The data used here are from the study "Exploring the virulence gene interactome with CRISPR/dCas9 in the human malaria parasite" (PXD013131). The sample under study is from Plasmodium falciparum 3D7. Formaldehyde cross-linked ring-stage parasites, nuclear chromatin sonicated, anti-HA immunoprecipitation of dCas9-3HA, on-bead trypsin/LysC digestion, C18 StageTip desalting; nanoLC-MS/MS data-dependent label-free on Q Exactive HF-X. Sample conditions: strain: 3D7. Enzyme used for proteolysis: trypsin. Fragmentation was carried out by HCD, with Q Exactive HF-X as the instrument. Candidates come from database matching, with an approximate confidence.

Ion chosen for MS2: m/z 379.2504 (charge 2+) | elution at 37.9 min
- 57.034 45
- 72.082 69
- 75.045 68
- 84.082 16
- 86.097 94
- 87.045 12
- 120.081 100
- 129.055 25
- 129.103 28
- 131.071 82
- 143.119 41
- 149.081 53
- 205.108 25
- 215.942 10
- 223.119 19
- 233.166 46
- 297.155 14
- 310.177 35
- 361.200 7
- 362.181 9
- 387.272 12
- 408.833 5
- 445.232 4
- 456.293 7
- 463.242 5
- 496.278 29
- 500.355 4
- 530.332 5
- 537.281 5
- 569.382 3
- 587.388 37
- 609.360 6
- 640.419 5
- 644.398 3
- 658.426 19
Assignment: VASLLVR [0.98]
Modifications: none
Formula: C34H64N10O9
Theoretical neutral mass: 756.4858 Da
Protein: Pre-mRNA-splicing factor CEF1, putative (PF3D7_1033600, Q7KQL1)
Observed mass: 756.486 Da
Order taken from the database: L5-R7
Peak labels: 86.097 imm L/I, 72.082 imm V, 143.119 a2, 587.388 y5, 658.426 y6, 387.272 y3, 640.419 y6-H2O, 500.355 y4, 569.382 y5-H2O